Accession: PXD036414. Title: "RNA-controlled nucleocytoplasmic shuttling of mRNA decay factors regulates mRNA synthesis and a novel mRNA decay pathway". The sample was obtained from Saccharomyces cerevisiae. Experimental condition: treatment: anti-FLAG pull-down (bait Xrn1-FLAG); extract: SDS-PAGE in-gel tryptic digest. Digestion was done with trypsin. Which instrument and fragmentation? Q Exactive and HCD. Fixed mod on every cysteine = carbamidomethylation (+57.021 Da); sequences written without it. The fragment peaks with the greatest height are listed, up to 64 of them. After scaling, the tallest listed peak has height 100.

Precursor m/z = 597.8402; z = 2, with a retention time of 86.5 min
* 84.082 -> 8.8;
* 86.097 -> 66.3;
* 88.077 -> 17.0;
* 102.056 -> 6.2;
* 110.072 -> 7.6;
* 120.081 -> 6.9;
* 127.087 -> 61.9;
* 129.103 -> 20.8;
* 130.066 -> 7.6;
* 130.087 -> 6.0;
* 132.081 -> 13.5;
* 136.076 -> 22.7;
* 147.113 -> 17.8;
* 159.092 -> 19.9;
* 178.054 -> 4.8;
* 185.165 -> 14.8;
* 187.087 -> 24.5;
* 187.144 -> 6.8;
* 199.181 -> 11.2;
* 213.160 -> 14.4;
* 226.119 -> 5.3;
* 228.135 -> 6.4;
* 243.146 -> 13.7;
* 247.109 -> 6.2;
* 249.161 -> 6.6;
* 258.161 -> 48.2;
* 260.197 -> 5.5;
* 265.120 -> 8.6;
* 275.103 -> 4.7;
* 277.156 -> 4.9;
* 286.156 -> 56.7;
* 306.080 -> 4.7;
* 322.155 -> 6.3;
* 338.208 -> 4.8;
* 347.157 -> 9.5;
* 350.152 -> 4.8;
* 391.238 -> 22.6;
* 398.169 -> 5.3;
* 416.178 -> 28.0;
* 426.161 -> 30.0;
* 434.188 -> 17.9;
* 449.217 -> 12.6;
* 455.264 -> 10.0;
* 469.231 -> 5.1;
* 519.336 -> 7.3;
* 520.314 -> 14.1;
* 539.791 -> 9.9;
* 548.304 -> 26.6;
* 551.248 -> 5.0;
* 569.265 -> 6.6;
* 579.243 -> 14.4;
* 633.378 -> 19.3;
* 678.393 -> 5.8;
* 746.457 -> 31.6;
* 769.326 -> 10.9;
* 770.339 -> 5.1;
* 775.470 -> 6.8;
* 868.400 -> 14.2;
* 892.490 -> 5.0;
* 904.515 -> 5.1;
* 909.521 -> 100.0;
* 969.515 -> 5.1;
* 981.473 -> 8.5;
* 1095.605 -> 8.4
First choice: VWYLNKPFK
Confidence: 99%
Other candidates: none in contention
Modifications: none | Mass error: +5.1 ppm | Protein match: Eukaryotic translation initiation factor 2A (YGR054W, P53235) | Location: 104-112 | Taxon: Saccharomyces cerevisiae | Precursor neutral mass: 1193.666 Da
Peak annotations:
84.082 → imm(K-17)
86.097 → imm(L/I)
120.081 → imm(F)
129.103 → y1-18
130.087 → y1-17
136.076 → imm(Y)
147.113 → y1
159.092 → imm(W)
228.135 → internal LN
243.146 → internal NK
258.161 → a2
277.156 → y2-17
286.156 → b2
322.155 → internal WY-28
350.152 → internal WY
391.238 → y3
449.217 → b3
455.264 → y7^2+
539.791 → y8-17^2+
548.304 → y8^2+
633.378 → y5
746.457 → y6
892.490 → y7-17
909.521 → y7
1095.605 → y8